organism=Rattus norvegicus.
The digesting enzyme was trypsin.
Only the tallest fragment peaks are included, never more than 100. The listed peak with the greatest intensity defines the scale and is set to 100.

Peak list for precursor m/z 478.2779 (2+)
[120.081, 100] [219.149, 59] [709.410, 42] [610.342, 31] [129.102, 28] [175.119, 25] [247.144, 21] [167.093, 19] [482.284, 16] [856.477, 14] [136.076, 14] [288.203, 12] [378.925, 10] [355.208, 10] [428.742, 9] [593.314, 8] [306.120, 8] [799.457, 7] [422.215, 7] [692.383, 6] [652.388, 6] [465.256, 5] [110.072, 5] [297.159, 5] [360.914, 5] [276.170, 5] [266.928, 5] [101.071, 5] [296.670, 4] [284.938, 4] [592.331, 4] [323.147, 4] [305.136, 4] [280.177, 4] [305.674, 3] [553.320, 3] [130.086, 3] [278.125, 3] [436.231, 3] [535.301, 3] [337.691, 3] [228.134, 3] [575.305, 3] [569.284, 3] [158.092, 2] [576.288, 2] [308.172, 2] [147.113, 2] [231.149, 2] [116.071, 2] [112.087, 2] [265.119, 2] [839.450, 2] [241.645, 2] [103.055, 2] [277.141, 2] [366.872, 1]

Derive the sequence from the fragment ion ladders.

Precursor at m/z 478.2779 and 2+, hence neutral mass 954.541 Da.

Beginning at water plus a proton (19.018), read the y ions from the C-terminus:
y1 175.119: +156.101 = R
y2 288.203: +113.084 = L/I
y3 482.284: +194.081 = H(+57.02)
y4 610.342: +128.058 = Q
y5 709.410: +99.068 = V
y6 856.477: +147.067 = F
End of the y ladder to MH+: 99.07 = V

matched_peptide = VFVQH(+57.02)IR; calculated_mass = 954.540 Da. Telling L from I takes more than these masses.

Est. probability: 0.90
Annotation: imm(F) (120.081); a2 (219.149); y5 (709.410); y4 (610.342); y1 (175.119); b2 (247.144); y3 (482.284); y6 (856.477); y2 (288.203); y5++ (355.208); y6++ (428.742); y4-NH3 (593.314); internal-VQH(+57.02) (422.215); y5-NH3 (692.383); y3-NH3 (465.256); imm(H) (110.072); y4-NH3++ (297.159); imm(Q) (101.071); y4-H2O (592.331); internal-QH(+57.02) (323.147); internal-H(+57.02)I-CO (280.177); y4++ (305.674); internal-QH(+57.02)I (436.231); internal-VQH(+57.02)I (535.301); internal-VQ (228.134); internal-FVQH(+57.02) (569.284); y1-NH3 (158.092); internal-H(+57.02)I (308.172); imm(R-NH3) (112.087); y6-NH3 (839.450)